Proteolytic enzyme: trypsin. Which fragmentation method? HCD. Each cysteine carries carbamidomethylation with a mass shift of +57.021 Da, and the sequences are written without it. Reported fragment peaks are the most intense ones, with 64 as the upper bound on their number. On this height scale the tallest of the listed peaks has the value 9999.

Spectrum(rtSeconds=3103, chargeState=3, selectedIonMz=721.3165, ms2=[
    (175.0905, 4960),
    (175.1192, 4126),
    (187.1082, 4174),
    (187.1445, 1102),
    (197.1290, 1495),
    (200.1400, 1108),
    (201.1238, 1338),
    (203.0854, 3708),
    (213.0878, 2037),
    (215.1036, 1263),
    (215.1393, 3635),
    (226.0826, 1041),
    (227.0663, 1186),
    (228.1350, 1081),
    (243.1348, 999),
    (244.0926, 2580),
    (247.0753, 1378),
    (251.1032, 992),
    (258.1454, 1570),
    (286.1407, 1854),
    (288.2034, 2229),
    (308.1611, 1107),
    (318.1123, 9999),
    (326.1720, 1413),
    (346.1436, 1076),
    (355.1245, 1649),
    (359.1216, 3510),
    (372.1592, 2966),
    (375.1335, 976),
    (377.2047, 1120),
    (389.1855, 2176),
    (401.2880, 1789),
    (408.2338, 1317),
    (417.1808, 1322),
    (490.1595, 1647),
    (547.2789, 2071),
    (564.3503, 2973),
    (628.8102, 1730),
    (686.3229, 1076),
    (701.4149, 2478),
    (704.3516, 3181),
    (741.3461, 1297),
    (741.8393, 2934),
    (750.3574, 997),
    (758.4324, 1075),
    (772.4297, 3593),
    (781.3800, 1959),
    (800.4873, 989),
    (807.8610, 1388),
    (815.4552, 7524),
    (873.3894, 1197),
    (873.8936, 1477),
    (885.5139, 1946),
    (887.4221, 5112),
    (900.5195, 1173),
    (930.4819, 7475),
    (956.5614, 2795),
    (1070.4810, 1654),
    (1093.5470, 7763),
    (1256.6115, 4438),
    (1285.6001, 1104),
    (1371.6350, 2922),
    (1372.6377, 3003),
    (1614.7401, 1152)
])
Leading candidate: MADVMDQDYYDGGHYIIR
Posterior probability: 99%
Calculated monoisotopic mass: 2160.9245 Da; Explained intensity: 68%; Cleavages seen: 16 of 17; Order not fixed by the main ion series: M1-A2
What each peak is:
- y1, 175.12
- y2, 288.20
- y3, 401.29
- y4, 564.35
- y5, 701.41
- y6, 758.43
- y7, 815.46
- y7^2+, 408.23
- y8, 930.48
- y9, 1093.55
- y9^2+, 547.28
- y10, 1256.61
- y10^2+, 628.81
- y11, 1371.64
- y11^2+, 686.32
- y12^2+, 750.36
- y13, 1614.74
- y13^2+, 807.86
- y14^2+, 873.39
- b2, 203.09
- b3, 318.11
- b4, 417.18
- y12-H2O^2+, 741.35
- y12-NH3^2+, 741.84
- a2, 175.09
- a4, 389.19
- internal DV-CO, 187.11
- internal DV, 215.10
- internal DQ, 244.09
- internal MD, 247.08
- internal ADV, 286.14
- internal DVM, 346.14
- internal DQD, 359.12
- internal MDQ, 375.13
- internal MDQD, 490.16
- y14^2+ isotope, 873.89
- y11 isotope, 1372.64